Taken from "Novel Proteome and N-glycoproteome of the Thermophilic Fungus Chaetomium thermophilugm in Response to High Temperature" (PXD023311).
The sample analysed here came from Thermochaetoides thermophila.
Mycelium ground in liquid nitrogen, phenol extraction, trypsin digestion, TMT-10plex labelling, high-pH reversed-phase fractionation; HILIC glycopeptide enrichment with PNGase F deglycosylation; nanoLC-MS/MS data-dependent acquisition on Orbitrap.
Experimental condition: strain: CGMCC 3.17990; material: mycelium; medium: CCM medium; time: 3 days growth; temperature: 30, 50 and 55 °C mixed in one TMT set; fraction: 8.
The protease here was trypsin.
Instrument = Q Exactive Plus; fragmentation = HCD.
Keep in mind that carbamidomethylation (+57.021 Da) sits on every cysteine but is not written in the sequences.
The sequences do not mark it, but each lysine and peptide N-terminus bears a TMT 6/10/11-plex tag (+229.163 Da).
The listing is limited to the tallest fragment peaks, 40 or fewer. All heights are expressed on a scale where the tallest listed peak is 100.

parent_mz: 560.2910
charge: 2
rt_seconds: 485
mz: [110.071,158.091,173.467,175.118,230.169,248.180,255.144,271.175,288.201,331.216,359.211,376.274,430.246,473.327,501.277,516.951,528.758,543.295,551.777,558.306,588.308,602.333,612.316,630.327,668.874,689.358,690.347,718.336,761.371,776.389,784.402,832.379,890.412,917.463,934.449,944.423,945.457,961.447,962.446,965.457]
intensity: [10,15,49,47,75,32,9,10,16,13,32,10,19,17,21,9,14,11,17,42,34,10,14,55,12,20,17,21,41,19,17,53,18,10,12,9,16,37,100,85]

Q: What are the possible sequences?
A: EAQCNLR
Certainty: 0.99
Alternative assignments: -

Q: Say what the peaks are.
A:
- 158.091: y1-NH3
- 175.118: y1
- 230.169: intact tag
- 271.175: y2-NH3
- 288.201: y2
- 331.216: a1
- 359.211: b1
- 430.246: b2
- 551.777: precursor-NH3^2
- 558.306: b3
- 718.336: b4
- 761.371: y6
- 832.379: b5
- 917.463: a6
- 945.457: b6

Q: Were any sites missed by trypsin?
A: No missed cleavages.

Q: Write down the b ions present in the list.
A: b1, b2, b3, b4, b5 and b6.

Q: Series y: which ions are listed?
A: y1, y2 and y6.